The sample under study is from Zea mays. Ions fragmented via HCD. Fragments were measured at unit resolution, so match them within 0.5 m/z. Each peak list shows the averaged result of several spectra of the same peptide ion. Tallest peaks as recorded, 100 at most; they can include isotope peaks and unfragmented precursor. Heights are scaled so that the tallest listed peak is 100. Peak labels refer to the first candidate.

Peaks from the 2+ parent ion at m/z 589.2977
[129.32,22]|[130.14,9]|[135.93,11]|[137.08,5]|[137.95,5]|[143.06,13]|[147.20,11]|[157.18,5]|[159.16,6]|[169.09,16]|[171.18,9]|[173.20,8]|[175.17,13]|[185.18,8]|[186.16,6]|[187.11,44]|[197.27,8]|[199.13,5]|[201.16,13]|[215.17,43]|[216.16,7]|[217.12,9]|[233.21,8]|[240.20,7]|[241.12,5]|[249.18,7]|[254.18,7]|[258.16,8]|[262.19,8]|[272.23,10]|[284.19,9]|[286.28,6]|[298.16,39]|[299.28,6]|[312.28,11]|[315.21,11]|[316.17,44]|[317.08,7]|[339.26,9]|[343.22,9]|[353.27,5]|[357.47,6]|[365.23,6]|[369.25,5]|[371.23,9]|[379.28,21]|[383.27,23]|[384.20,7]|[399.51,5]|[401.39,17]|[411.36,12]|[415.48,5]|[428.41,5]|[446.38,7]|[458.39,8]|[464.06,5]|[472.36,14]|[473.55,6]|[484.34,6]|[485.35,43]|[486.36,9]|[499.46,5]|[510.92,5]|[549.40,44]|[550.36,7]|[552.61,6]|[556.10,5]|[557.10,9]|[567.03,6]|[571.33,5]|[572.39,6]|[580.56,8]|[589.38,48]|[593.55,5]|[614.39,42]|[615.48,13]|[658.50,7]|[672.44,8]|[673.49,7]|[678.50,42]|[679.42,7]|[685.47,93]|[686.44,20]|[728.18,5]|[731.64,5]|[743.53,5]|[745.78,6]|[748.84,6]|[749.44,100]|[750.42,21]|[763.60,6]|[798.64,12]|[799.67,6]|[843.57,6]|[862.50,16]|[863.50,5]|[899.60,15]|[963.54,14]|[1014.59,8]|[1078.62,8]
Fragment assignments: [(157.18, "y1-H2O"), (175.17, "y1"), (187.11, "a2"), (197.27, "b2-H2O"), (215.17, "b2"), (298.16, "b3-H2O"), (316.17, "b3"), (379.28, "y3"), (401.39, "a4"), (411.36, "b4-H2O"), (472.36, "a5"), (549.40, "y5"), (550.36, "y5 iso1"), (580.56, "precursor-H2O++"), (678.50, "y6"), (679.42, "y6 iso1"), (686.44, "b7"), (749.44, "y7"), (750.42, "y7 iso1"), (862.50, "y8"), (863.50, "y8 iso1"), (963.54, "y9"), (1078.62, "y10")]
Peptide: VDTIAEGLGM(+15.99)R (0.99)
Molecular formula: C48H84N14O18S | Explained intensity: 41% | Cleavages seen: 9 of 10 | Residues the ladder does not order: G9-M10